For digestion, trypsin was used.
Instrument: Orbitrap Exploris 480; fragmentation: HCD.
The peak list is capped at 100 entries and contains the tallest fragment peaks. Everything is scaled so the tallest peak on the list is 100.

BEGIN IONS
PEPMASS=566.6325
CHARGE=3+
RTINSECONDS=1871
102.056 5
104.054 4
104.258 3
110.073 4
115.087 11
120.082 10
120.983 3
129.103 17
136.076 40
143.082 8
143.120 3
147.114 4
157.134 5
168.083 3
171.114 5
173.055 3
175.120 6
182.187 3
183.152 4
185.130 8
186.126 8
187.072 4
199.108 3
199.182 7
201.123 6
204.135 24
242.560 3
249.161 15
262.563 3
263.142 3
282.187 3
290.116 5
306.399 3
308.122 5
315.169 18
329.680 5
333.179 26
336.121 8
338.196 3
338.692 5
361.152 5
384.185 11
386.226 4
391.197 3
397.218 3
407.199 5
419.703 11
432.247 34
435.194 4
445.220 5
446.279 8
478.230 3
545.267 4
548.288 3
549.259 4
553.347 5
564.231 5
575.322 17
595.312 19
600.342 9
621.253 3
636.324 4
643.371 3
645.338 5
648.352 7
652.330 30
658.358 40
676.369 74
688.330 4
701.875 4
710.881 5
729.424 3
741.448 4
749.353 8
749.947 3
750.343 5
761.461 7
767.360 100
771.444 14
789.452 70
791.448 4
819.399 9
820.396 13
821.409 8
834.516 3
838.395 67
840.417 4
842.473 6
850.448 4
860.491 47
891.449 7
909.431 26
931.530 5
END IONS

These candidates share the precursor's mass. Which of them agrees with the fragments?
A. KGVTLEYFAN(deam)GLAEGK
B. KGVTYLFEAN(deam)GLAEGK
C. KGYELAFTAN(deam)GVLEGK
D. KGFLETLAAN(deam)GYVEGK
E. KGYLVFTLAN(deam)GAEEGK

Candidate D. Matched b and y ions: 4 for A, 5 for B, 5 for C, 19 for D and 5 for E.

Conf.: very strong, 99%
Peak assignments:
102.056,immonium E
115.087,int AA-CO
120.082,immonium F
129.103,y(1)-H2O+
136.076,immonium Y
143.082,int AA
147.114,y(1)+
157.134,int LA-CO
173.055,int N(deam)G
185.130,int LA
186.126,b(2)+
187.072,int AN(deam)
204.135,y(2)+
263.142,int YV
315.169,y(3)-H2O+
329.680,b(6)-H2O++
333.179,y(3)+
336.121,int N(deam)GY
338.692,b(6)++
384.185,y(7)++
386.226,b(7)-H2O++
419.703,y(8)++
432.247,y(4)+
446.279,b(4)+
575.322,b(5)+
595.312,y(5)+
652.330,y(6)+
658.358,b(6)-H2O+
676.369,b(6)+
749.353,y(7)-H2O+
761.461,a(7)+
767.360,y(7)+
771.444,b(7)-H2O+
789.452,b(7)+
820.396,y(8)-H2O+
838.395,y(8)+
842.473,b(8)-H2O+
860.491,b(8)+
909.431,y(9)+
931.530,b(9)+